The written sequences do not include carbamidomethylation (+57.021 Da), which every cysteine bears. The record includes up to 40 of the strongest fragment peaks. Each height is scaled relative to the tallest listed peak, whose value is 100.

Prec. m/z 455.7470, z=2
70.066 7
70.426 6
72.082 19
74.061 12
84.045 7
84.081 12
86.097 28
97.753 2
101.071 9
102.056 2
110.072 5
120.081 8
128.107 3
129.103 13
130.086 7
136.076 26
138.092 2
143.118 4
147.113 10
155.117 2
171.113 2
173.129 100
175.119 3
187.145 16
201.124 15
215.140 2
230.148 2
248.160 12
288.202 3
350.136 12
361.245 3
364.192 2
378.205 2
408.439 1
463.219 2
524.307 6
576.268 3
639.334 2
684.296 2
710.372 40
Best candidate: TVADYITK
Confidence in the match: 0.99
Other possibilities: n/a
Modifications: none
Elemental formula: C41H67N9O14
Precursor error: -1.4 ppm
Explained intensity: 84%
Bond coverage: 6 of 7
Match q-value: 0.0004
Protein: Acetyl-coenzyme A carboxylase carboxyl transferase subunit alpha (accA, A5FNY7)
Protein's organism: Flavobacterium johnsoniae
Observed mass: 909.479 Da
Order taken from the database: T1-V2
Peaks accounted for:
m/z 72.082: immonium V
m/z 74.061: a1
m/z 84.081: immonium K-NH3
m/z 86.097: immonium L/I
m/z 129.103: y1-H2O
m/z 130.086: y1-NH3
m/z 136.076: immonium Y
m/z 143.118: internal VA-CO
m/z 147.113: y1
m/z 171.113: internal VA
m/z 173.129: a2
m/z 187.145: internal IT-CO
m/z 201.124: b2
m/z 215.140: internal IT
m/z 230.148: y2-H2O
m/z 248.160: y2
m/z 350.136: internal ADY
m/z 361.245: y3
m/z 378.205: internal YIT
m/z 463.219: internal ADYI
m/z 524.307: y4
m/z 639.334: y5
m/z 710.372: y6

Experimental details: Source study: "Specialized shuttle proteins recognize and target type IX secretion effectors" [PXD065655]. Sample organism: Flavobacterium johnsoniae. Experimental condition: strain: CJ1827 (streptomycin-resistant derivative of ATCC 17061); material: cell lysate; medium: Casitone Yeast Extract (CYE); extract: anti-GFP co-immunoprecipitation after DSSO cross-linking. The proteins were cleaved with trypsin. Analysis was carried out on Q Exactive Plus. The software merged each recognised isotope cluster into one peak at charge 1.